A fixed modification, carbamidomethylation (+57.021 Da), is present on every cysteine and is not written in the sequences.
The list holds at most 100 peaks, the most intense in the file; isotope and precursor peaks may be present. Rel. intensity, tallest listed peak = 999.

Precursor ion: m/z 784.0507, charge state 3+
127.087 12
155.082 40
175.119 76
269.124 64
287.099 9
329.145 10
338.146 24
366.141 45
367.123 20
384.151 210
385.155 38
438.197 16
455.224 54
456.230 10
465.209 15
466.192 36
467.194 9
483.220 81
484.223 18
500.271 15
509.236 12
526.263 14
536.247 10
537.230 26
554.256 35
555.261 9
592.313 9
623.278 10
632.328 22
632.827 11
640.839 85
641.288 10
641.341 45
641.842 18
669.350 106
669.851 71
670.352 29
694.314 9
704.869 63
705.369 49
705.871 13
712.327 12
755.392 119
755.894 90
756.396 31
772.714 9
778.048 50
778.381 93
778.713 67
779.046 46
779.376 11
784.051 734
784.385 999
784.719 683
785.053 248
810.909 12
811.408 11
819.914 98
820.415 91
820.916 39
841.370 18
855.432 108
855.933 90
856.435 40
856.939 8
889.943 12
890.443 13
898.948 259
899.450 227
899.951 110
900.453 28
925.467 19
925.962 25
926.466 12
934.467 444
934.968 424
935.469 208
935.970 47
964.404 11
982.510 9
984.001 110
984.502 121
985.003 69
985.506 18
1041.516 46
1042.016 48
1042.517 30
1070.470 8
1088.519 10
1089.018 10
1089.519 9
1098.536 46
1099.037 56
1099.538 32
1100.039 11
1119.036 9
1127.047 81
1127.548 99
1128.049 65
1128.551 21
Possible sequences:
1. PGNDVASAETAGPPSPSGIRAQDR (secure)
Modifications: none
Monoisotopic mass: 2349.1309 Da
Precursor error: -0.3 ppm
Matched intensity: 99%
Precursor neutral mass: 2349.130 Da
Peak annotations: 784.385 (p+++ 13C); 784.051 (p+++); 784.719 (p+++ 13C2); 934.467 (y19++); 934.968 (y19++ 13C); 898.948 (y18++); 785.053 (p+++ 13C3); 899.450 (y18++ 13C); 384.151 (b4); 935.469 (y19++ 13C2); 984.502 (y20++ 13C); 755.392 (y15++); 984.001 (y20++); 899.951 (y18++ 13C2); 855.432 (y17++); 669.350 (y13++); 1127.548 (y23++ 13C); 819.914 (y16++); 778.381 (p-NH3+++); 820.415 (y16++ 13C); 855.933 (y17++ 13C); 755.894 (y15++ 13C); 640.839 (y12++); 483.220 (b5); 1127.047 (y23++); 175.119 (y1); 669.851 (y13++ 13C); 985.003 (y20++ 13C2); 778.713 (p-NH3+++ 13C); 1128.049 (y23++ 13C2); 269.124 (b3); 704.869 (y14++); 1099.037 (y22++ 13C); 455.224 (a5); 778.048 (p-H2O+++); 705.369 (y14++ 13C); 1042.016 (y21++ 13C); 935.970 (y19++ 13C3); 1041.516 (y21++); 779.046 (p-NH3+++ 13C2); 1098.536 (y22++); 641.341 (y12++ 13C); 366.141 (b4-H2O); 856.435 (y17++ 13C2); 155.082 (b2); 820.916 (y16++ 13C2); 385.155 (b4 13C); 466.192 (b5-NH3); 554.256 (b6); 1099.538 (y22++ 13C2); 756.396 (y15++ 13C2); 1042.517 (y21++ 13C2); 670.352 (y13++ 13C2); 900.453 (y18++ 13C3); 537.230 (b6-NH3); 925.962 (y19-NH3++); 632.328 (y12-NH3++); 1128.551 (y23++ 13C3); 367.123 (b4-NH3); 925.467 (y19-H2O++); 484.223 (b5 13C); 641.842 (y12++ 13C2); 841.370 (b9); 985.506 (y20++ 13C3); 500.271 (y9++); 465.209 (b5-H2O); 526.263 (a6); 705.871 (y14++ 13C2); 890.443 (y18-H2O++ 13C); 926.466 (y19-NH3++ 13C); 810.909 (y16-H2O++); 889.943 (y18-H2O++); 127.087 (a2); 712.327 (b8); 811.408 (y16-H2O++ 13C); 632.827 (y12-NH3++ 13C); 779.376 (p-NH3+++ 13C3); 1100.039 (y22++ 13C3); 1089.018 (b23++ 13C); 536.247 (b6-H2O); 1088.519 (b23++); 329.145 (int(NDV)); 456.230 (a5 13C); 641.288 (b7); 623.278 (b7-H2O); 592.313 (y11++); 982.510 (y9-NH3); 1089.519 (b23++ 13C2); 287.099 (int(GND)); 694.314 (b8-H2O); 467.194 (b5-NH3 13C); 555.261 (b6 13C); 856.939 (y17++ 13C3); 1070.470 (b12)

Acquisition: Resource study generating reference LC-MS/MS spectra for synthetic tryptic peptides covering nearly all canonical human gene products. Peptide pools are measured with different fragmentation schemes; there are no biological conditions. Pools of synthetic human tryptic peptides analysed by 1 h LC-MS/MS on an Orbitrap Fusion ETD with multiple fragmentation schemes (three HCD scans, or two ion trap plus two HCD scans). Experimental condition: run type: standard. The peptide ions were fragmented by HCD. The sample consists of synthetic peptides.